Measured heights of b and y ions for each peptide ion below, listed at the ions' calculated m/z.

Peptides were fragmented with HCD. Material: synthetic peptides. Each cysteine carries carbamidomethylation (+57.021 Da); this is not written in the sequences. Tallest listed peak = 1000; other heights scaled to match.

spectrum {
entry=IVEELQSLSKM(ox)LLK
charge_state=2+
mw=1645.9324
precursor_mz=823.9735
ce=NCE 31
Ion m/z   Abundance Ion
147.113   473       y1
213.160   1000      b2
260.197   309       y2
342.202   509       b3
373.281   109       y3
471.245   964       b4
520.316   218       y4
532.313   36        y9(2+)
564.319   73        b10(2+)
584.329   291       b5
588.855   200       y10(2+)
637.837   146       b11(2+)
648.411   146       y5
653.376   273       y11(2+)
694.379   73        b12(2+)
712.388   182       b6
717.897   673       y12(2+)
735.443   527       y6
750.921   36        b13(2+)
767.431   327       y13(2+)
799.420   91        b7
848.527   218       y7
912.504   91        b8
935.559   691       y8
1063.618  491       y9
1127.631  55        b10
1176.702  327       y10
1274.666  73        b11
1305.745  182       y11
1387.750  127       b12
1434.787  273       y12
1500.834  73        b13
}

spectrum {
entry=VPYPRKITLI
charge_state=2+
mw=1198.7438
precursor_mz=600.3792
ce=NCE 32
Ion m/z   Abundance Ion
132.102   51        y1
197.128   313       b2
245.186   121       y2
346.234   10        y3
360.192   61        b3
420.787   40        y7(2+)
427.766   40        b7(2+)
478.290   51        b8(2+)
502.319   101       y8(2+)
534.832   121       b9(2+)
550.845   1000      y9(2+)
741.441   40        b6
840.567   667       y7
854.525   121       b7
955.572   91        b8
1003.630  414       y8
1068.656  51        b9
1100.683  293       y9
}

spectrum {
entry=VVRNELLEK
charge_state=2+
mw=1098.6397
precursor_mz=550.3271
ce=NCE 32
Ion m/z   Abundance Ion
147.113   770       y1
199.144   40        b2
276.155   450       y2
299.669   100       b5(2+)
355.245   60        b3
356.211   100       b6(2+)
389.239   180       y3
412.753   20        b7(2+)
451.259   10        y7(2+)
469.288   50        b4
477.274   10        b8(2+)
500.793   50        y8(2+)
502.324   90        y4
598.331   640       b5
631.366   20        y5
711.415   910       b6
745.409   40        y6
824.499   1000      b7
901.510   60        y7
953.541   840       b8
1000.579  20        y8
}

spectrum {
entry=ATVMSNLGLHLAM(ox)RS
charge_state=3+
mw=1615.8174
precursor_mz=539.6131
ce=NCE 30
Ion m/z   Abundance Ion
106.050   40        y1
173.092   210       b2
262.151   20        y2
272.160   30        b3
365.687   30        y6(2+)
422.229   20        y7(2+)
450.740   70        y8(2+)
480.223   70        y4
507.282   80        y9(2+)
564.303   110       y10(2+)
593.308   80        y5
607.819   730       y11(2+)
673.339   1000      y12(2+)
722.874   500       y13(2+)
730.366   160       y6
773.397   30        y14(2+)
843.451   30        y7
900.472   130       y8
1013.556  20        y9
1214.631  20        y11
}